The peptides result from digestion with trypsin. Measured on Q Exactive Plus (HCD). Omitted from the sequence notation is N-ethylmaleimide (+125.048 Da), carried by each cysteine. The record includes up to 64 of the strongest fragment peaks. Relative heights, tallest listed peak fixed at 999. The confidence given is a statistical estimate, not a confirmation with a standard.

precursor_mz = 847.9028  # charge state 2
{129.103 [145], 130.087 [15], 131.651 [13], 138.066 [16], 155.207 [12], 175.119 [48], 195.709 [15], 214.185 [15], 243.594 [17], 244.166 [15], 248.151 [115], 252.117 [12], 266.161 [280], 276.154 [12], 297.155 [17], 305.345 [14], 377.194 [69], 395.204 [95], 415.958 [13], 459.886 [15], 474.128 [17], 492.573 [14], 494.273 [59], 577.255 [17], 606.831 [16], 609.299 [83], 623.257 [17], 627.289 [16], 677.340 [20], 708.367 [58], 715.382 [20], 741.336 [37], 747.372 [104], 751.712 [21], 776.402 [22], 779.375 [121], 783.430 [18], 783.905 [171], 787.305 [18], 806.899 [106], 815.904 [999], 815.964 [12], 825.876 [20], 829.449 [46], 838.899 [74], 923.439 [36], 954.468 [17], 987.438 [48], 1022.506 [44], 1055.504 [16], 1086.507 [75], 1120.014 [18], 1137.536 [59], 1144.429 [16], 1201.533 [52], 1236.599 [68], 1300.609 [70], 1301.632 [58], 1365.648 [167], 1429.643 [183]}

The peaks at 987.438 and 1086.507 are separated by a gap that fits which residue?
Here the gap is 99.069, a match for valine (V) with its residue mass of 99.068.

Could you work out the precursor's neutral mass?
1693.791 Da, which is the difference m/z − 1.00728 multiplied by 2.

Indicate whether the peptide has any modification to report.
Yep: oxidation on M7 and oxidation on M13.

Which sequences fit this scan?
HKEVDVM[Oxidation]VNFASM[Oxidation]R (99%)

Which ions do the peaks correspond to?
175.119 = y_1; 627.289 = y_5; 741.336 = y_6; 987.438 = y_8; 1086.507 = y_9; 1201.533 = y_10; 1300.609 = y_11; 1429.643 = y_12; 779.375 = y_13^2; 266.161 = b_2; 395.204 = b_3; 494.273 = b_4; 609.299 = b_5; 708.367 = b_6; 954.468 = b_8; 677.340 = y_6-CH4SO; 776.402 = y_7-CH4SO; 923.439 = y_8-CH4SO; 1022.506 = y_9-CH4SO; 1137.536 = y_10-CH4SO; 1236.599 = y_11-CH4SO; 1365.648 = y_12-CH4SO; 747.372 = y_13-CH4SO^2; 248.151 = b_2-H2O; 377.194 = b_3-H2O; 815.904 = parent-CH4SO^2; 838.899 = parent-H2O^2

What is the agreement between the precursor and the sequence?
-0.3 ppm, based on a calculated m/z of 847.9031.